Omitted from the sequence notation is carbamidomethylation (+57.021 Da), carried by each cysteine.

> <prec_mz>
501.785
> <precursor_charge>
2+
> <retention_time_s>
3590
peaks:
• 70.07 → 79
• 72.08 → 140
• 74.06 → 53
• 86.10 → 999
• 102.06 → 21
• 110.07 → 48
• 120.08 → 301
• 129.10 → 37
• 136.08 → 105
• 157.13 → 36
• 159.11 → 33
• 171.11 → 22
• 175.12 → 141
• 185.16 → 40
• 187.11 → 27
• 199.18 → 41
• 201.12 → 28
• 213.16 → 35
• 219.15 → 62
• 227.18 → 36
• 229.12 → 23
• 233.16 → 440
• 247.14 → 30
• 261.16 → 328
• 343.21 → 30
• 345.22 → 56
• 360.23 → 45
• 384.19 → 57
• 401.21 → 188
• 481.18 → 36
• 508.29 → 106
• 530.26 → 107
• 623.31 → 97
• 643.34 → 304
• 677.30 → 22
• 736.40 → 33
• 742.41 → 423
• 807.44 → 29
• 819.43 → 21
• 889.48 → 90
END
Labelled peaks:
mz,ion
175.12,y1 +R
401.21,y3 +PE
530.26,y4 +E
643.34,y5 +L
742.41,y6 +V
889.48,y7 +F
261.16,b2 +IF
360.23,b3 +V
384.19,y3-NH3
233.16,a2
185.16,internal-VL-CO
213.16,internal-VL
219.15,internal-FV-CO
247.14,internal-FV
70.07,immonium P
72.08,immonium V
86.10,immonium L/I
102.06,immonium E
120.08,immonium F
First choice: IFVLEPER, probability 0.99
PTMs: none; Calculated monoisotopic mass: 1001.5546 Da; Intensity explained: 81%; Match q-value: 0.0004; Order not fixed by the main ion series: P6-E7

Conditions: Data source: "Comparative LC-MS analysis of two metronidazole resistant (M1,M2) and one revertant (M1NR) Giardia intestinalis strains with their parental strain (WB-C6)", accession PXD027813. The origin of the sample is Giardia lamblia ATCC 50803. The sample: material: trophozoite cells; medium: TYI-S-33; strain: WB-C6; genotype: parental, metronidazole sensitive. Proteins were proteolysed with trypsin. Spectra were recorded on Q Exactive Plus using HCD fragmentation.